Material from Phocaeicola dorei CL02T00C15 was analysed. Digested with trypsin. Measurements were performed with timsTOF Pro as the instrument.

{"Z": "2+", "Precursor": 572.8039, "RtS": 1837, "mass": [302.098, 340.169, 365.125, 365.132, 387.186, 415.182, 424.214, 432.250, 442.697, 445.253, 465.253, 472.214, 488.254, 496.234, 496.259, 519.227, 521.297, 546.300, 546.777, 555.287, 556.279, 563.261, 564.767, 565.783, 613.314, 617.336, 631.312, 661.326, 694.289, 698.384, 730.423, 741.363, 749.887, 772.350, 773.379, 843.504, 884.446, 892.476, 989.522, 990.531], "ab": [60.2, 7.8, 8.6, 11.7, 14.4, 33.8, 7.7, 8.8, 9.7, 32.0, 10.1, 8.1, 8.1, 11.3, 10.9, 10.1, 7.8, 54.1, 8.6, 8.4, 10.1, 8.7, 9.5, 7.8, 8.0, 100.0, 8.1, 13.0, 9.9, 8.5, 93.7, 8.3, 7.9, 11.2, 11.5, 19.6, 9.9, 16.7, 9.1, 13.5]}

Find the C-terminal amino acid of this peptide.
Arginine, symbol R.

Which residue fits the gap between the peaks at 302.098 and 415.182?
Delta = 113.084; match: leucine or isoleucine (L/I) (residue mass 113.084).

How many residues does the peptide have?
Residue count: 11.

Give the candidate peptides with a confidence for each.
#1 DGEIIATGVNR	near certain

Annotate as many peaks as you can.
{"445.25": "y4", "546.30": "y5", "617.34": "y6", "730.42": "y7", "843.50": "y8", "302.10": "b3", "415.18": "b4", "387.19": "a4"}